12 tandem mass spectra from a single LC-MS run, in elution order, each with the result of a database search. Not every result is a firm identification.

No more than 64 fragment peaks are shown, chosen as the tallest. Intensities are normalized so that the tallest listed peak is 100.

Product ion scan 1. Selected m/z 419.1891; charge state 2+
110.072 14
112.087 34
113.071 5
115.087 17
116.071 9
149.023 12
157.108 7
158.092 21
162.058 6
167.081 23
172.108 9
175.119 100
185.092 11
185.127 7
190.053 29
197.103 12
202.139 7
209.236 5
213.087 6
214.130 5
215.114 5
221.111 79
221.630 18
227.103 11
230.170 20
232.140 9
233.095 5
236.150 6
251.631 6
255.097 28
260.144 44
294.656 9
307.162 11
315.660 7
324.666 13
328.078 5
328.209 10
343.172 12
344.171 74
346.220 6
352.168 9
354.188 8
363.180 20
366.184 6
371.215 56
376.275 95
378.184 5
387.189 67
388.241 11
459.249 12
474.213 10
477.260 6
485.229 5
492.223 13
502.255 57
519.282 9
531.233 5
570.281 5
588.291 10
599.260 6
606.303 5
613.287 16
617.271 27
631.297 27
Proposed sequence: no reliable match

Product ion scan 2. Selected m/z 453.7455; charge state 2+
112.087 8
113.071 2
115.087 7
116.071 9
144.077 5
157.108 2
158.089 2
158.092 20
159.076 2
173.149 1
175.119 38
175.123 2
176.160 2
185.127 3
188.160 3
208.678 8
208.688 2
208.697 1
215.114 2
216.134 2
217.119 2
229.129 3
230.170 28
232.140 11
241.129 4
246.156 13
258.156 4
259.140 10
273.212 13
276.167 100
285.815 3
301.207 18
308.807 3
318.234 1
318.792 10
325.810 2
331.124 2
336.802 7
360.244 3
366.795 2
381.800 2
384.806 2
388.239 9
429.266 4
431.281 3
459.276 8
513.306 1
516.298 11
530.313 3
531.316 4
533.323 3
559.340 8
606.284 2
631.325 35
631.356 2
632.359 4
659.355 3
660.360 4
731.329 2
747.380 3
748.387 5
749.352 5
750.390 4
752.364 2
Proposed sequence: (tmt)-ASAGDTR
Certainty: 0.85
Other possibilities: none found
Modified residues: a TMT 6/10/11-plex tag on the N-terminus
Mass error: -0.6 ppm
Species: Homo sapiens
Matched peaks:
112.087 8 immonium R-NH3
113.071 2 ?
115.087 7 ?
116.071 9 ?
144.077 5 ?
157.108 2 y1-H2O
158.089 2 ?
158.092 20 y1-NH3
159.076 2 internal-SA
173.149 1 ?
175.119 38 y1
175.123 2 ?
176.160 2 ?
185.127 3 ?
188.160 3 ?
208.678 8 ?
208.688 2 ?
208.697 1 ?
215.114 2 ?
216.134 2 ?
217.119 2 ?
229.129 3 ?
230.170 28 intact tag
232.140 11 ?
241.129 4 ?
246.156 13 ?
258.156 4 y2-H2O
259.140 10 y2-NH3
273.212 13 a1
276.167 100 y2
285.815 3 ?
301.207 18 b1
308.807 3 ?
318.234 1 ?
318.792 10 ?
325.810 2 ?
331.124 2 internal-SAGD
336.802 7 ?
360.244 3 a2
366.795 2 ?
381.800 2 ?
384.806 2 ?
388.239 9 b2
429.266 4 ?
431.281 3 a3
459.276 8 b3
513.306 1 ?
516.298 11 b4
530.313 3 ?
531.316 4 ?
533.323 3 ?
559.340 8 ?
606.284 2 y6
631.325 35 b5
631.356 2 ?
632.359 4 ?
659.355 3 ?
660.360 4 ?
731.329 2 ?
747.380 3 ?
748.387 5 ?
749.352 5 ?
750.390 4 ?
752.364 2 ?

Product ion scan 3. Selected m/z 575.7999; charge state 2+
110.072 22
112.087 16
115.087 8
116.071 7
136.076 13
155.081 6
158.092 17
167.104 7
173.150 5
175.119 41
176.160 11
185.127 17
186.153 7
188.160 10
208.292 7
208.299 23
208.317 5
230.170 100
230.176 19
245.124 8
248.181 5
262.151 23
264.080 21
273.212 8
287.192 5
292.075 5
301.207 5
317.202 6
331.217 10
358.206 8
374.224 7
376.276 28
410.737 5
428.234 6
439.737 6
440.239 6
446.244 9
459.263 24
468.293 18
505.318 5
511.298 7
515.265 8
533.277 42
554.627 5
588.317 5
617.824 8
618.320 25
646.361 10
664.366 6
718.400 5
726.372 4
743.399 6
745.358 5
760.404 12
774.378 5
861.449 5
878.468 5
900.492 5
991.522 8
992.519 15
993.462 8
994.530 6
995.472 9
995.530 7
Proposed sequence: (tmt)-STDLNESR
Certainty: 0.85
Other possibilities: none found
Modified residues: a TMT 6/10/11-plex tag on the N-terminus
Mass error: +2.1 ppm
Species: Homo sapiens
Matched peaks:
110.072 22 ?
112.087 16 immonium R-NH3
115.087 8 ?
116.071 7 ?
136.076 13 ?
155.081 6 ?
158.092 17 y1-NH3
167.104 7 ?
173.150 5 ?
175.119 41 y1
176.160 11 ?
185.127 17 ?
186.153 7 ?
188.160 10 ?
208.292 7 ?
208.299 23 ?
208.317 5 ?
230.170 100 intact tag
230.176 19 ?
245.124 8 y2-NH3
248.181 5 ?
262.151 23 y2
264.080 21 ?
273.212 8 ?
287.192 5 ?
292.075 5 ?
301.207 5 ?
317.202 6 b1
331.217 10 ?
358.206 8 ?
374.224 7 ?
376.276 28 ?
410.737 5 ?
428.234 6 ?
439.737 6 ?
440.239 6 ?
446.244 9 ?
459.263 24 ?
468.293 18 ?
505.318 5 ?
511.298 7 ?
515.265 8 b3-H2O
533.277 42 b3
554.627 5 ?
588.317 5 ?
617.824 8 ?
618.320 25 y5
646.361 10 b4
664.366 6 ?
718.400 5 ?
726.372 4 ?
743.399 6 ?
745.358 5 ?
760.404 12 b5
774.378 5 ?
861.449 5 ?
878.468 5 ?
900.492 5 ?
991.522 8 ?
992.519 15 ?
993.462 8 ?
994.530 6 ?
995.472 9 ?
995.530 7 ?

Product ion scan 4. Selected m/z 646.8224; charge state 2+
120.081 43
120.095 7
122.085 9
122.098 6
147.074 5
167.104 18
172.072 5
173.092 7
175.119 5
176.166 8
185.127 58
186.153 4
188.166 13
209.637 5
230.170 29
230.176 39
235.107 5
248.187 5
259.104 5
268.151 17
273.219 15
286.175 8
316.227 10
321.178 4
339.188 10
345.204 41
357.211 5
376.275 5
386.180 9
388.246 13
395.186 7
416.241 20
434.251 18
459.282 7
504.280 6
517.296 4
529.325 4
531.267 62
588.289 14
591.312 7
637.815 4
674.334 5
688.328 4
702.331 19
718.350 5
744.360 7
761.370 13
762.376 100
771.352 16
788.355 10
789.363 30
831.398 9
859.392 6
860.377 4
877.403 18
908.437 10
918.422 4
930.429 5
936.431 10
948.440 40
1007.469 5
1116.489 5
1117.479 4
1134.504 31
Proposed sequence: unknown

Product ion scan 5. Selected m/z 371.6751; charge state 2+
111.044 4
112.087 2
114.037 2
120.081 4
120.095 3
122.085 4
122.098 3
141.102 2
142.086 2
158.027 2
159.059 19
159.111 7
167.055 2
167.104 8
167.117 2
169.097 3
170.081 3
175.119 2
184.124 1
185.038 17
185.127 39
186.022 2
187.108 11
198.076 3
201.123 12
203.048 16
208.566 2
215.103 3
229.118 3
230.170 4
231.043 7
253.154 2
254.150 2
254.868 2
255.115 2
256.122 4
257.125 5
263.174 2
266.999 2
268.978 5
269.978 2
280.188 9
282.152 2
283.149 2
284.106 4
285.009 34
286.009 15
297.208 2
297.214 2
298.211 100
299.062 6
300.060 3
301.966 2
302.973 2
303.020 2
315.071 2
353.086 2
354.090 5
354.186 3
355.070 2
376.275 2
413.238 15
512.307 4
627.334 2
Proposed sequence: no confident match

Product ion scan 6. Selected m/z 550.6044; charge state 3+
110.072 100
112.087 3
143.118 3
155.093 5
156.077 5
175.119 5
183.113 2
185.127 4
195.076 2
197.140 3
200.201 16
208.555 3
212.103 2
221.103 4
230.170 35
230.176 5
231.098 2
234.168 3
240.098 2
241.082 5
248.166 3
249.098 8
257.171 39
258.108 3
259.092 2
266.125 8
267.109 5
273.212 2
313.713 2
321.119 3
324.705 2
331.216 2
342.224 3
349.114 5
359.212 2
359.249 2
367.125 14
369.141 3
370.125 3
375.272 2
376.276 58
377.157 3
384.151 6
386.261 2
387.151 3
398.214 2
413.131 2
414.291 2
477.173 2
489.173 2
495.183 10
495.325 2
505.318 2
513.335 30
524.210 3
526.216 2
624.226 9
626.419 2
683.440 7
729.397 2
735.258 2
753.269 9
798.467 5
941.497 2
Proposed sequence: no confident match

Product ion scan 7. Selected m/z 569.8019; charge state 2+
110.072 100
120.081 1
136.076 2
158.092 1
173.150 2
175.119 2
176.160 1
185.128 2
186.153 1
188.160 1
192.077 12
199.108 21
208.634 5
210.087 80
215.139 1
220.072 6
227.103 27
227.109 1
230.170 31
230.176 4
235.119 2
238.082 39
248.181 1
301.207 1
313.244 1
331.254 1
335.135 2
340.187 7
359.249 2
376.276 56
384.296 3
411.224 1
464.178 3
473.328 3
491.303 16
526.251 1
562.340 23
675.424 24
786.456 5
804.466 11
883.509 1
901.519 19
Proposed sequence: unassigned

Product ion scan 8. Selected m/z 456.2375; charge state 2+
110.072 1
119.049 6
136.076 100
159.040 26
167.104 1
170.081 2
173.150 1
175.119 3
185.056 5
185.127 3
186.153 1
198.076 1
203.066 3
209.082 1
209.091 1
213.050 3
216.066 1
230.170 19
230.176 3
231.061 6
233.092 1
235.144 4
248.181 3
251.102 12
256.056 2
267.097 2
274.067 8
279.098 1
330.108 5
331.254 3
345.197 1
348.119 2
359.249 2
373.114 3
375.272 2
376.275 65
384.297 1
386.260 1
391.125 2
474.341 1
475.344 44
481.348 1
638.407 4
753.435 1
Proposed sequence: none found

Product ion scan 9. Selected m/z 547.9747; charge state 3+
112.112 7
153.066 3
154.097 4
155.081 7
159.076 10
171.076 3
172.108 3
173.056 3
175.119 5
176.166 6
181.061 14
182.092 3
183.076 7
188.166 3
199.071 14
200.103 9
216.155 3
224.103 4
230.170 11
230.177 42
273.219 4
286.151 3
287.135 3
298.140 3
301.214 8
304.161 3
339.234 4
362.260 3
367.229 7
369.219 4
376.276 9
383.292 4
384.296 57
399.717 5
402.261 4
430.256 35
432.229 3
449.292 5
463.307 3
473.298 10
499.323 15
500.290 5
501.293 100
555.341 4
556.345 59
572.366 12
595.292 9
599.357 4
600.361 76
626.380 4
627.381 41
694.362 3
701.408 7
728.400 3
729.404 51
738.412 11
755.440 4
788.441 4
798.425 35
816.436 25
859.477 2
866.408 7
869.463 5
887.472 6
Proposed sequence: unknown

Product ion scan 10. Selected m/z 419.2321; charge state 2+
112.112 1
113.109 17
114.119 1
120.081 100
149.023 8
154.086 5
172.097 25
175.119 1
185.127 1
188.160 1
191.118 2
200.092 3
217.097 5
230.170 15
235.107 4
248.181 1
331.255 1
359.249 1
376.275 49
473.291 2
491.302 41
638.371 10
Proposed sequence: no confident match

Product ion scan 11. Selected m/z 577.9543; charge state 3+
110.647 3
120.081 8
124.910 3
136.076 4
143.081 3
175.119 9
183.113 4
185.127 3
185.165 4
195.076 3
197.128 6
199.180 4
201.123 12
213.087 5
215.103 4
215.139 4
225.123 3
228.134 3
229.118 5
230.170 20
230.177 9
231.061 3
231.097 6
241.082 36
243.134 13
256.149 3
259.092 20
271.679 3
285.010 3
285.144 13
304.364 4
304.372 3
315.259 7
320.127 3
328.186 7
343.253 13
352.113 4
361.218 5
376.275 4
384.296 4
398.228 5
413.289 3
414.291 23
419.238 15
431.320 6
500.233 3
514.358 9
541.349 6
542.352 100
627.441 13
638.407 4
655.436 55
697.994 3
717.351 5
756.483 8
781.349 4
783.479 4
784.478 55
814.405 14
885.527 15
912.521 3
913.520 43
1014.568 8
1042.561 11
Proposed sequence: no reliable match

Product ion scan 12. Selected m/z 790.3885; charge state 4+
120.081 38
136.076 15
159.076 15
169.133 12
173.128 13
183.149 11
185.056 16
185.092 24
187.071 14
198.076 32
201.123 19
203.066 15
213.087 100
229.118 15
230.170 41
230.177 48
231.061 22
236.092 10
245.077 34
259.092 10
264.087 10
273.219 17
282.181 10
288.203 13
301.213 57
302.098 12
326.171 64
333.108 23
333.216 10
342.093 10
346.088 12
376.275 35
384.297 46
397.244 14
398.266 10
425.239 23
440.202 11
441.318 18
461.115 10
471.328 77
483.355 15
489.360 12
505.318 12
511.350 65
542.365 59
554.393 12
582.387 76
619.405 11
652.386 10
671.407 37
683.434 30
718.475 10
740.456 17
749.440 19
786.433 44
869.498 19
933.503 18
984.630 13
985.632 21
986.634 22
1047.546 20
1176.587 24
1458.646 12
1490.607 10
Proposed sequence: no reliable match

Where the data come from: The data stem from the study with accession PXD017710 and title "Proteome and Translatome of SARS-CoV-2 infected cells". Species of origin: Homo sapiens. Sample conditions: run type: fraction series; material: cells; fraction: 1. The digestion used trypsin. Acquisition: HCD on Q Exactive HF.